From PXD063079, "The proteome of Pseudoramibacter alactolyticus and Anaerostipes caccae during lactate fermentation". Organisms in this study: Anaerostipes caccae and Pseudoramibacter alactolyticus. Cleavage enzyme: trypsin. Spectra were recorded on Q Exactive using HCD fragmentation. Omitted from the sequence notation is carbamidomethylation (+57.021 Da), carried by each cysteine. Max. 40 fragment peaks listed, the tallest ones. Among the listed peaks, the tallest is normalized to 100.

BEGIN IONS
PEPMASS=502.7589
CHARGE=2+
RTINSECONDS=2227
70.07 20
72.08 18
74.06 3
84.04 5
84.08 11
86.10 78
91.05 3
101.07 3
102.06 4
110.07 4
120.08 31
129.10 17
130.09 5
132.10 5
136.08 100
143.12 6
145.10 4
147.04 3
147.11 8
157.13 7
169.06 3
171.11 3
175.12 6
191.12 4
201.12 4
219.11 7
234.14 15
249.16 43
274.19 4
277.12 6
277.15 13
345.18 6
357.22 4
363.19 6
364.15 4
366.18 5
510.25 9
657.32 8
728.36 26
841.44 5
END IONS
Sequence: YLAFFESK - 99%
Modifications: none | Chemical formula: C50H69N9O13 | Precursor error: +1.8 ppm | Share of listed intensity explained: 81% | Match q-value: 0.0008 | Protein: Alanine--tRNA ligase (alaS, E6MG87) | Precursor neutral mass: 1003.503 Da | Order taken from the database: none
Peak identities: 147.11 y1 | 234.14 y2 | 363.19 y3 | 510.25 y4 | 657.32 y5 | 728.36 y6 | 841.44 y7 | 277.15 b2 | 129.10 y1-H2O | 130.09 y1-NH3 | 345.18 y3-H2O | 249.16 a2 | 191.12 int(AF-CO) | 219.11 int(AF) | 277.12 int(FE) | 364.15 int(FES) | 366.18 int(AFF) | 84.04 immonium E-H2O | 84.08 immonium K-NH3 | 86.10 immonium L/I | 102.06 immonium E | 120.08 immonium F | 136.08 immonium Y